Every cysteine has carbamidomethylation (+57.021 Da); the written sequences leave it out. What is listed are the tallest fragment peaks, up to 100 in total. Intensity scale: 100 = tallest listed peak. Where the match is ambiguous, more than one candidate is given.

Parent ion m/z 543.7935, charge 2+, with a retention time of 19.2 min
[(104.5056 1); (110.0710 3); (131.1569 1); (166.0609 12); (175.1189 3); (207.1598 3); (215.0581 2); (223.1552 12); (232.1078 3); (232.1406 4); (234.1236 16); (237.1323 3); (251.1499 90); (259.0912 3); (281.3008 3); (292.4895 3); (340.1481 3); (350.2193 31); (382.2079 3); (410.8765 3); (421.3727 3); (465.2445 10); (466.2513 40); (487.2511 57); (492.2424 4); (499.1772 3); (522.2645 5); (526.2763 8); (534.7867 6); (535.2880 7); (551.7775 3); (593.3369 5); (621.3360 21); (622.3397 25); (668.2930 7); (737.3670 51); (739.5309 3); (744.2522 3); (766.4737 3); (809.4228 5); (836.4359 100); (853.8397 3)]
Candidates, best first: {"LHVDGVPHGR": "very high"}
PTMs: none; Chemical formula: C47H75N17O13; Explained intensity: 82%; Bond coverage: 8 of 9; Residues whose order the peaks leave open: P7-H8
Peak labels: 836.4359 = y8, 251.1499 = b2, 487.2511 = y9++, 737.3670 = y7, 466.2513 = y4, 350.2193 = b3, 622.3397 = y6, 621.3360 = b6, 223.1552 = a2, 465.2445 = b4, 535.2880 = precursor-H2O++ M+1, 534.7867 = precursor-H2O++, 522.2645 = b5, 593.3369 = a6, 232.1406 = y2, 175.1189 = y1, 237.1323 = int(HV), 110.0710 = immonium H

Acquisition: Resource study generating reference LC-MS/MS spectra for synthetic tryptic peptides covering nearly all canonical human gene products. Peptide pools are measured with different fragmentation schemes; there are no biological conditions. Sample conditions: run type: standard. Fragmentation | HCD. Sample: chemically synthesised peptides.